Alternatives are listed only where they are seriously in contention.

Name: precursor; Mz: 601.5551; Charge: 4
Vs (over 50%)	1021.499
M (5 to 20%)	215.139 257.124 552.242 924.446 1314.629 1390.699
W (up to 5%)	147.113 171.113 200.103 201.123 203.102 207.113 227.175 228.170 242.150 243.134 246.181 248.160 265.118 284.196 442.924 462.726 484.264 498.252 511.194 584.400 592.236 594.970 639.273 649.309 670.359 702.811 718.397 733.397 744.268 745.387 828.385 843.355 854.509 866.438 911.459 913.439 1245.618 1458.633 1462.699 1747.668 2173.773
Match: KVPPQNDSFGAQLPPMHQQQR
Reliability: strong
Modified residues: none
Formula: C104H163N33O31S
Cleavages seen: 5 of 20
Taxon: Mus musculus
Stretches of unproven order: K1-V2, P3-S8, G10-L13, P15-R21
Ions assigned: internal AQ at 200.103, b2+ at 228.170, internal QL at 242.150, internal QQ at 257.124, y7++ at 462.726, b9-H2O++ at 498.252, internal PPQND at 552.242, internal PPQNDS at 639.273, b8+ at 866.438, y7+ at 924.446, y8+ at 1021.499, y10-NH3+ at 1245.618, y12+ at 1390.699

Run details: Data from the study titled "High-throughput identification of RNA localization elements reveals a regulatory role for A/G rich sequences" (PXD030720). The sample was taken from Mus musculus. Recorded for this sample: material: RNA pull-down eluate from differentiated neuronal cell lysate; extract: desthiobiotinylated RNA affinity purification. Digestion protease: trypsin. Instrument = Q Exactive HF. The peak lists were processed by MaxQuant, which moves fragments of known charge to their 1+ m/z.